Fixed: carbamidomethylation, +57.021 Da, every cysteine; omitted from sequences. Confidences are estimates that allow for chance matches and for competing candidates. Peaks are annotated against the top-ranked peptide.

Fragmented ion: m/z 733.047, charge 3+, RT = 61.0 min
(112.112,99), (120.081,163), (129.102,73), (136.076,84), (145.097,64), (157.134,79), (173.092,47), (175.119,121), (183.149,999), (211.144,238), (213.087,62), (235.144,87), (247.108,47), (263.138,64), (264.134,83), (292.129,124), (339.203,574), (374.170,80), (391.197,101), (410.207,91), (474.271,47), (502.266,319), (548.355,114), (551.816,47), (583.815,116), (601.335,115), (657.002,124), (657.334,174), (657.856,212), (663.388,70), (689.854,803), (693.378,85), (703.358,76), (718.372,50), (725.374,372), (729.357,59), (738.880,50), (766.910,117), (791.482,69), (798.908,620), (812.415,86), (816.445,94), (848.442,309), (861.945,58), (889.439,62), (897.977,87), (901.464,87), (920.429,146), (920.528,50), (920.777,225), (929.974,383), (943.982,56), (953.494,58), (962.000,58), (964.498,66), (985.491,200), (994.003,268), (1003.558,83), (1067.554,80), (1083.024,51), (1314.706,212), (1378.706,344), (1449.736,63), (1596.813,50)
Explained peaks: 120.081 = Imm-F, 136.076 = Imm-Y, 175.119 = y1, 183.149 = a2, 211.144 = b2, 213.087 = internal PD, 235.144 = internal YV-CO, 263.138 = internal YV, 264.134 = internal QY-CO, 292.129 = internal QY, 339.203 = b3, 391.197 = internal QYV, 410.207 = internal YVF, 474.271 = a4, 502.266 = b4, 548.355 = y4, 551.816 = y9-CH4SO²⁺, 583.815 = y9²⁺, 601.335 = b5, 657.856 = y11-CH4SO²⁺, 663.388 = y5, 689.854 = y11²⁺, 693.378 = y12-CH4SO²⁺, 725.374 = y12²⁺, 766.910 = y13-CH4SO²⁺, 791.482 = y6, 798.908 = y13²⁺, 816.445 = y14-CH4SO²⁺, 848.442 = y14²⁺, 897.977 = y15-CH4SO²⁺, 920.528 = y7, 929.974 = y15²⁺, 962.000 = y16-CH4SO²⁺, 985.491 = y16-NH3²⁺, 994.003 = y16²⁺, 1003.558 = y8-CH4SO, 1067.554 = y8, 1314.706 = y11-CH4SO, 1378.706 = y11, 1449.736 = y12, 1596.813 = y13
Proposed sequence: (+26.02)-AIQYVFAPDVM(+15.99)EKDFLLR
Match confidence: moderate

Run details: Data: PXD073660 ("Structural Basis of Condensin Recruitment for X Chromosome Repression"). organism=Caenorhabditis elegans. Sample details: treatment: BS3 cross-linking; dose: 0.5 mM BS3; extract: in-gel trypsin digest of cross-linked bands. Enzymatic digestion was performed using trypsin. The spectra were recorded on Orbitrap Ascend.